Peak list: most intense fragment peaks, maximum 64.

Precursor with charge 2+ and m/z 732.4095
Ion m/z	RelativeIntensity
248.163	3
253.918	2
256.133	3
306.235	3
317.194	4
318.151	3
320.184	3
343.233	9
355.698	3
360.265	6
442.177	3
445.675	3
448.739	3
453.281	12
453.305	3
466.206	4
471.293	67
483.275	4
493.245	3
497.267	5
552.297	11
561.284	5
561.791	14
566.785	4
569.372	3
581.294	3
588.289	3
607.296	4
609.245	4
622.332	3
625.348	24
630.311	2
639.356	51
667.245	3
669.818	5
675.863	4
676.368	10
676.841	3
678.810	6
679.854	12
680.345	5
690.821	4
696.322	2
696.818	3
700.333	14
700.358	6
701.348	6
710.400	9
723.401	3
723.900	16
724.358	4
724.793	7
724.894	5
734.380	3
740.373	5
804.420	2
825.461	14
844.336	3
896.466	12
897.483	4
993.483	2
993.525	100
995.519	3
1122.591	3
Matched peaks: 317.19: y3 | 639.36: y6 | 320.18: y6^2+ | 710.40: y7 | 355.70: y7^2+ | 896.47: y8 | 448.74: y8^2+ | 993.53: y9 | 497.27: y9^2+ | 625.35: y11^2+ | 675.86: y12^2+ | 343.23: b3 | 471.29: b4 | 825.46: b7 | 622.33: y6-NH3 | 453.28: b4-H2O | 723.40: prec-H2O^2+ | 723.90: prec-NH3^2+
Likeliest peptide: ITKQPWAPPQAAR (confidence 0.99)
Modified residues: none | Formula: C67H106N20O17 | Share of listed intensity explained: 62% | Protein match: Cathelicidin-1 (CATHL1, P22226) | Protein positions: 132-144 | Species: Bos taurus | Order taken from the database: P8-Q10, A11-R13

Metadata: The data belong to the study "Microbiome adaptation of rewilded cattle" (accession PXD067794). Organism(s): Bos taurus. The sample: material: feces; setting: rewilded free-ranging herd, forest and coastal foraging; extract: microbial cell protein, in-gel tryptic digest. The digest was prepared with trypsin. Note that the instrument was timsTOF Pro.